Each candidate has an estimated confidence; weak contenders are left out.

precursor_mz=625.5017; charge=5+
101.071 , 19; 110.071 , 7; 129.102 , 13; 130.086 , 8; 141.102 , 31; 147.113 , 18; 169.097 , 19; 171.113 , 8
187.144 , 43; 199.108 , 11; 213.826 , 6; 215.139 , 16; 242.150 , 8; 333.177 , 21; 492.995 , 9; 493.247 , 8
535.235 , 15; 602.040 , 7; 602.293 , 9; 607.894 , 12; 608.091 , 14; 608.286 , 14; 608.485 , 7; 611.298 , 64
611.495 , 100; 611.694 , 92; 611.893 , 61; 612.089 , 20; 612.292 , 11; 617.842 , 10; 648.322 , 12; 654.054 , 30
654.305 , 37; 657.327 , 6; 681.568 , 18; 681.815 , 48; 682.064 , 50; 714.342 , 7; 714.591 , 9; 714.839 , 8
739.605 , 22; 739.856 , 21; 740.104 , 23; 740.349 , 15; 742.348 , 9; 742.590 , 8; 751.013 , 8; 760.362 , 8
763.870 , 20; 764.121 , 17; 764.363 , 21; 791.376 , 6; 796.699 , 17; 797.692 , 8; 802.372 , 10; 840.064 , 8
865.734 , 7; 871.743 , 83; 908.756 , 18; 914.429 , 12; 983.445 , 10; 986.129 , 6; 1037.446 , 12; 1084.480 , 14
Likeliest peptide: APTIQPQHSHEAVRRDTDAYSDLSDGEK
Conf.: 90%
Mass error: +2.2 ppm | Backbone bonds with an ion: 11 of 27 | Protein: Protein FAM131B (Fam131b, Q3TY60) | Organism: Mus musculus
Explained peaks: 147.113 is y1; 333.177 is y3; 535.235 is y5; 648.322 is y6; 1084.480 is y10; 751.013 is y20(3+); 796.699 is y21(3+); 871.743 is y23(3+); 914.429 is y24(3+); 611.298 is y27(5+); 169.097 is b2; 129.102 is y1-H2O; 130.086 is y1-NH3; 141.102 is a2; 242.150 is a3; 101.071 is imm. Q; 110.071 is imm. H; 611.495 is y27(5+) isotope; 611.694 is y27(5+) 2nd isotope; 611.893 is y27(5+) 3rd isotope

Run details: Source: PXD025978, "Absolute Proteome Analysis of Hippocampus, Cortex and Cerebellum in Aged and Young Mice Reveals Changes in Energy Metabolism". Source organism: Mus musculus. Peptides were produced with trypsin as the protease. The instrument in this experiment was Q Exactive HF; ions were fragmented by HCD.